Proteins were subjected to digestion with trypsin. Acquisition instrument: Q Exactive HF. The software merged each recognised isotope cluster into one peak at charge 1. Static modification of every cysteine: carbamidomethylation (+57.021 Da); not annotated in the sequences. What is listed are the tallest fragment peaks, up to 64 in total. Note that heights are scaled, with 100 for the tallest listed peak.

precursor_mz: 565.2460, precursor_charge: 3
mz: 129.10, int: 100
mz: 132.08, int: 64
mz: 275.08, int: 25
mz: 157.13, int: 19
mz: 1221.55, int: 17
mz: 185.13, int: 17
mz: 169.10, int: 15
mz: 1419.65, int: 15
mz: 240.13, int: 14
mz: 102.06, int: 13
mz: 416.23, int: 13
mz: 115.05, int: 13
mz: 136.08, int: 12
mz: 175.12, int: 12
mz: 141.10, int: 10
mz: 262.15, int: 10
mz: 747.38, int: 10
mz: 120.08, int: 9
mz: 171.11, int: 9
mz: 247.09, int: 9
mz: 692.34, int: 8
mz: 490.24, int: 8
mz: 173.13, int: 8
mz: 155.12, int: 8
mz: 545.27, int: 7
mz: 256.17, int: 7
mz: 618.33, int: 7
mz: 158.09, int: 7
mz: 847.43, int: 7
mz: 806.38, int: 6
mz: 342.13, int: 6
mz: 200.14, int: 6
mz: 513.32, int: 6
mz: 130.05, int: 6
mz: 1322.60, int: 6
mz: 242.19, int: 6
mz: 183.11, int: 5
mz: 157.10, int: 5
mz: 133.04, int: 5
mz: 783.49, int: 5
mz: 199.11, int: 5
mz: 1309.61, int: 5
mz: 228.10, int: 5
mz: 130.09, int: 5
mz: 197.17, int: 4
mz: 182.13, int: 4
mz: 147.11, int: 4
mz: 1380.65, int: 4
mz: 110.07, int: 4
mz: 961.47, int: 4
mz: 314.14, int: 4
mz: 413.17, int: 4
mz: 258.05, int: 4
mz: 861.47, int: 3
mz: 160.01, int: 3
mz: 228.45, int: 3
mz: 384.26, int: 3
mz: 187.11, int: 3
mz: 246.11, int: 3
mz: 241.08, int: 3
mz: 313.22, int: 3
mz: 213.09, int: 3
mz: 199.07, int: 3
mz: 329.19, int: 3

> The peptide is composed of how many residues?
Length: 15 residues.

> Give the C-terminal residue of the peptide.
Arginine, i.e. R.

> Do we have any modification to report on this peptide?
Yes, the peptide has deamidation on N5.

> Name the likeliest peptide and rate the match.
* NCPTN(deam)GDKNFESGPR (95%)

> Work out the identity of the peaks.
102.06: immonium E
120.08: immonium F
133.04: immonium C(cam)
158.09: y1-NH3+
175.12: y1+
247.09: a2+
258.05: b2-NH3+
275.08: b2+
314.14: internal PTN(deam)
329.19: y3+
416.23: y4+
545.27: y5+
692.34: y6+
806.38: y7+
1221.55: y11+
1322.60: y12+
1419.65: y13+

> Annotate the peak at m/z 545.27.
m/z 545.27 is y5+: the last 5 residues (ESGPR), charge 1+.